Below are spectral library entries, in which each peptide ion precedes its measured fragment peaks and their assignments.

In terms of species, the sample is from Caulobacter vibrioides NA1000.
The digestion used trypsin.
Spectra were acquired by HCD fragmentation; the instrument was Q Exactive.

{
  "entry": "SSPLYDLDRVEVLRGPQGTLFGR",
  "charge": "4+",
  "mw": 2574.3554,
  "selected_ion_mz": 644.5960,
  "ms2": [[183.15, 0.271, "int(PL-CO)"], [199.18, 0.186], [211.14, 0.131, "int(PL)"], [227.18, 0.143], [233.16, 0.044, "int(LF-CO)"], [235.12, 0.060], [254.11, 0.030, "b3-H2O"], [261.16, 0.037, "int(LF)"], [272.12, 0.015, "b3"], [317.22, 0.033], [329.22, 0.020], [350.15, 0.016], [374.24, 0.114], [446.26, 0.026], [482.58, 0.048], [489.23, 0.026, "int(PLYD)"], [559.34, 0.037], [562.33, 0.101, "y15+++"], [569.30, 0.021], [593.77, 0.013], [600.67, 0.022, "y16+++"], [601.08, 0.371, "y21++++"], [601.33, 0.593, "y21++++ isotope"], [601.58, 0.440, "y21++++ 2nd isotope"], [630.84, 0.016], [631.33, 0.013], [637.25, 0.022], [638.36, 0.184, "y17+++"], [640.10, 0.028, "parent-H2O++++"], [640.34, 0.035, "parent-NH3++++"], [640.59, 0.024, "parent-NH3++++ isotope"], [650.36, 0.023, "y6"], [650.89, 0.051], [672.43, 0.016], [674.85, 0.094], [676.70, 0.187, "y18+++"], [679.84, 0.029], [714.37, 0.035], [714.87, 0.041], [715.39, 0.042, "y13++"], [723.37, 0.423], [731.06, 1.000, "y19+++"], [764.94, 0.038, "y14++"], [768.75, 0.470, "y20+++"], [779.91, 0.053], [795.44, 0.027], [801.11, 0.593, "y21+++"], [809.49, 0.031], [853.45, 0.140], [875.47, 0.018, "y8"], [887.40, 0.014], [892.48, 0.016], [909.98, 0.023], [910.49, 0.034], [924.52, 0.018], [932.49, 0.039, "y9"], [995.55, 0.014], [1006.54, 0.016], [1087.57, 0.017, "y19-NH3++"], [1096.60, 0.037], [1211.63, 0.060], [1348.70, 0.014], [1445.74, 0.014], [1446.75, 0.018]]
}
Estimated confidence: very strong, 99%

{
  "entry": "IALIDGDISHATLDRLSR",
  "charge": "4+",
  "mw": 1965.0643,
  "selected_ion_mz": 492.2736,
  "ms2": [[136.06, 0.021], [143.12, 0.032], [152.06, 0.013], [157.12, 0.017], [157.13, 0.420, "a2"], [157.15, 0.014], [165.02, 0.034], [171.11, 0.015], [175.12, 0.074, "y1"], [185.13, 0.396, "b2"], [199.18, 0.378, "int(LI-CO)"], [201.12, 0.052, "int(IS)"], [225.10, 0.013, "int(SH)"], [227.18, 0.078, "int(LI)"], [229.12, 0.049, "int(ID)"], [249.04, 0.016], [253.19, 0.036], [266.17, 0.038, "y4++"], [288.08, 0.084, "int(DGD)"], [298.21, 0.082, "b3"], [342.20, 0.014, "int(LID)"], [373.17, 0.014, "int(GDIS)"], [375.23, 0.035, "y3"], [385.88, 0.038, "y10+++"], [401.17, 0.021, "int(IDGD)"], [423.57, 0.039, "y11+++"], [430.75, 0.038, "y7++"], [461.92, 0.019, "y12+++"], [466.27, 0.092, "y8++"], [480.92, 0.109, "y13+++"], [504.26, 0.015], [507.59, 0.017], [513.59, 0.041], [519.27, 0.264, "y14+++"], [531.34, 0.071, "y4"], [534.80, 0.109, "y9++"], [542.30, 0.017], [550.96, 0.020], [551.29, 0.048], [556.96, 0.086, "y15+++"], [569.31, 0.036, "y10-H2O++"], [578.32, 0.340, "y10++"], [626.35, 0.016], [634.86, 0.317, "y11++"], [692.37, 0.062, "y12++"], [692.87, 0.061], [712.37, 0.018, "y13-NH3++"], [712.88, 0.050], [720.88, 0.470, "y13++"], [760.88, 0.020], [769.39, 0.102, "y14-H2O++"], [769.89, 0.132, "y14-NH3++"], [778.25, 0.017], [778.40, 1.000, "y14++"], [778.54, 0.019], [804.87, 0.016], [826.43, 0.020, "y15-NH3++"], [834.94, 0.292, "y15++"], [843.47, 0.018, "y7-NH3"], [914.51, 0.018, "y8-NH3"], [1011.39, 0.037], [1011.63, 0.028], [1025.46, 0.031], [1981.27, 0.014]]
}
Estimated confidence: very strong, 99%